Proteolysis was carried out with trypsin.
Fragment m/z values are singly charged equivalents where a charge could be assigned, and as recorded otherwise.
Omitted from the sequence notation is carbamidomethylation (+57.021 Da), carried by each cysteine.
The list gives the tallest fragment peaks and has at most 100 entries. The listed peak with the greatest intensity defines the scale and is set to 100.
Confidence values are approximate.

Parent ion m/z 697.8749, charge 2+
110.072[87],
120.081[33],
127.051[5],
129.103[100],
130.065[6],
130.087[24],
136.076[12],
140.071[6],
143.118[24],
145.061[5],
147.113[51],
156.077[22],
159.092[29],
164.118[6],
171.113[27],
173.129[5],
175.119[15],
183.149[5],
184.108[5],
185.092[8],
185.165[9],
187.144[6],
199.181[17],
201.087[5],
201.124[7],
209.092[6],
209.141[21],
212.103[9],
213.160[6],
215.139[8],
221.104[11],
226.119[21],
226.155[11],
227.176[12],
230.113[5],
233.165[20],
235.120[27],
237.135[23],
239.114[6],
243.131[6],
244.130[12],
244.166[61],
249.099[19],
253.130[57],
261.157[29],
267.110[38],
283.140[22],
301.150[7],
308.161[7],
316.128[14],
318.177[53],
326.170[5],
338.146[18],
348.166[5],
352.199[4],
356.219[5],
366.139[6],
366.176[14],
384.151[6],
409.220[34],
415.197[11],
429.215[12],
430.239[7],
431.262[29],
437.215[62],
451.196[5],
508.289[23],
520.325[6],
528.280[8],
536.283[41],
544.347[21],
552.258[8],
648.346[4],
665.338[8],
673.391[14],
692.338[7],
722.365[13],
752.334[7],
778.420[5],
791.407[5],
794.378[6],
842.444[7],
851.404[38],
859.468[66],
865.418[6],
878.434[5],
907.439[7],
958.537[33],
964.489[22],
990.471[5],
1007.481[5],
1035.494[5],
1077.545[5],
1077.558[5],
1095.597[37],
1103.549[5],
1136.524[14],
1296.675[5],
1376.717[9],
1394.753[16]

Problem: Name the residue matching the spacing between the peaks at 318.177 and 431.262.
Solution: The match is leucine or isoleucine (L/I): gap 113.085, residue mass 113.084.

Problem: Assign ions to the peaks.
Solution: y1 +K = 147.113, y2 +N = 261.157, y3 +G = 318.177, y4 +L = 431.262, y5 +L = 544.347, y6 +E = 673.391, y7 +W = 859.468, y7++ = 430.239, y8 +V = 958.537, y9 +H = 1095.597, y11++ +AE = 648.346, b2 +VA = 171.113, b4 +EH = 437.215, b5 +V = 536.283, b6 +W = 722.365, b7 +E = 851.404, b8 +L = 964.489, y1-H2O = 129.103, y1-NH3 = 130.087, y2-NH3 = 244.130, y3-NH3 = 301.150, y7-NH3 = 842.444, a2 = 143.118, a4 = 409.220, a5 = 508.289, prec = 1394.753, internal LL-CO = 199.181, internal AE = 201.087, internal HV-CO = 209.141, internal LL = 227.176, internal HV = 237.135, internal EH-CO = 239.114, internal EH-H2O = 249.099, internal EH = 267.110, internal WE = 316.128, internal AEH = 338.146, internal EHV-H2O = 348.166, internal ELL = 356.219, internal EHV = 366.176, internal VWE = 415.197, internal WEL = 429.215, internal VWEL = 528.280, internal EHVW = 552.258, imm(H) = 110.072, imm(W) = 159.092

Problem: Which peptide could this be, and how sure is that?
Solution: VAEHVWELLGNK, probability 99%

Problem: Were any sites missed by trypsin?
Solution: None were missed.

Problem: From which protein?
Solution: leucine--tRNA ligase (SFRICE_013336, A0A2H1W166, Spodoptera frugiperda), residues 871 to 882; it is shared, with other genes numbering 1.

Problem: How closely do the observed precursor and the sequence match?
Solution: Calculated m/z 697.8750 implies an error of -0.1 ppm.

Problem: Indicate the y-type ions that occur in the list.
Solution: y1, y2, y3, y4, y5, y6, y7, y8, y9 and y11.